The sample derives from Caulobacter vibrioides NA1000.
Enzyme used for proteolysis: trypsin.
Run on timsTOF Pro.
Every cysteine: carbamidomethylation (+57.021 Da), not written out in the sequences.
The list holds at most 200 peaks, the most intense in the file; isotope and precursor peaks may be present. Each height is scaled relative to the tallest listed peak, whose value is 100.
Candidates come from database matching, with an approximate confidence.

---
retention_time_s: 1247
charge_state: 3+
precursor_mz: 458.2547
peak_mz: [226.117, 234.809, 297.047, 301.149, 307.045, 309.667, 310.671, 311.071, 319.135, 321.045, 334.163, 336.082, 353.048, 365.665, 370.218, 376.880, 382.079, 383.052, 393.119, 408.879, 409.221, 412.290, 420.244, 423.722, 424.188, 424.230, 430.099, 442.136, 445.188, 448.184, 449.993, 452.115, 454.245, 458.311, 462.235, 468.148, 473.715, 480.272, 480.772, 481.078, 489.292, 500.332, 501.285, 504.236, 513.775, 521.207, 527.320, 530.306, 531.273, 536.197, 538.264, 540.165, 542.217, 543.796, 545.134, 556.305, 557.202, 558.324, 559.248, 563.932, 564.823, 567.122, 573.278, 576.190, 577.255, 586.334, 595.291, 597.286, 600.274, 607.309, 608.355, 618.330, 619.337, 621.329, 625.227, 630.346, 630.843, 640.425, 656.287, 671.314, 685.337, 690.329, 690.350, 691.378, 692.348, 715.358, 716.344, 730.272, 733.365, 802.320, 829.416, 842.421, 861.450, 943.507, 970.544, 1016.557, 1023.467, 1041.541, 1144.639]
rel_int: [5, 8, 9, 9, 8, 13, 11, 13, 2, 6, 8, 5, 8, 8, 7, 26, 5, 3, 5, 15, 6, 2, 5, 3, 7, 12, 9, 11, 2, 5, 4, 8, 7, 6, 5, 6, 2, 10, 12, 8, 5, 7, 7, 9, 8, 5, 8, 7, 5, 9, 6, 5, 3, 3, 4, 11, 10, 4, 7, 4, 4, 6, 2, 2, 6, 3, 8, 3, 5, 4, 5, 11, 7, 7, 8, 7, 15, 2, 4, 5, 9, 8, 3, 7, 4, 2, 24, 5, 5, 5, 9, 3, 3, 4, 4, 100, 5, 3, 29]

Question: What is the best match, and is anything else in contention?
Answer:
1. LDKGLIDESARR [99%]

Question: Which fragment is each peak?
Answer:
1016.557 y9
1144.639 y10
716.344 y6-NH3
309.667 y5^2+
618.330 y5
480.272 y8^2+
301.149 internal DKG
829.416 y7-NH3
527.320 b5
621.329 y11-H2O^2+
619.337 y5 M+1
630.346 y11^2+
489.292 y4
733.365 y6
423.722 y7^2+
715.358 y6-H2O

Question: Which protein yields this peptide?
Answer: Methylglutaconyl-CoA hydratase (CCNA_02251, A0A0H3CA75), residues 241 to 252.